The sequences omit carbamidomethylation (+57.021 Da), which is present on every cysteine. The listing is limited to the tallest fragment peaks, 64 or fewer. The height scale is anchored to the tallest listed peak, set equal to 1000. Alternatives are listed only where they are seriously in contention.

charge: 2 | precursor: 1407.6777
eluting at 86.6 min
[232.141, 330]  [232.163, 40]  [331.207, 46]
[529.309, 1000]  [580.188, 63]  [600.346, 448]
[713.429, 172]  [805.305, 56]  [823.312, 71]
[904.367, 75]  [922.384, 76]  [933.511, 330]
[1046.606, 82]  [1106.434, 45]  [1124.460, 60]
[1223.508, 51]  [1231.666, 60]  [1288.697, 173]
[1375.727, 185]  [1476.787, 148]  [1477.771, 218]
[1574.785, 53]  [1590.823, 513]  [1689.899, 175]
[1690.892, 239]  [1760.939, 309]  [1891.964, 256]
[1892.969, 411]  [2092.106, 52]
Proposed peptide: AAYDDADTVMAVNTSGGQIGYLAPTVGR selected as M+1
Assignment confidence: highly likely
Mods: none
Formula: C120H189N33O43S
Measured neutral mass: 2813.341 Da (M+1 peak)
Order not shown by the fragments: A1-D7, G17-Q18, G20-Y21, P24-T25, G27-R28
What each peak is:
- y2, 232.141
- y3, 331.207
- y5, 529.309
- y6, 600.346
- y7, 713.429
- y9, 933.511
- y10, 1046.606
- y12, 1231.666
- y13, 1288.697
- y14, 1375.727
- y15, 1476.787
- y16, 1590.823
- y17, 1689.899
- y18, 1760.939
- y19, 1891.964
- y21, 2092.106
- b8, 823.312
- b9, 922.384
- b11, 1124.460
- b12, 1223.508
- b8-H2O, 805.305
- b9-H2O, 904.367
- b11-H2O, 1106.434
- y17 iso1, 1690.892
- y19 iso1, 1892.969

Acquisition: The sample comes from Microbacterium sp. Sample conditions: strain: HG3. Proteolysis was carried out with trypsin. The spectra were recorded on Q Exactive HF.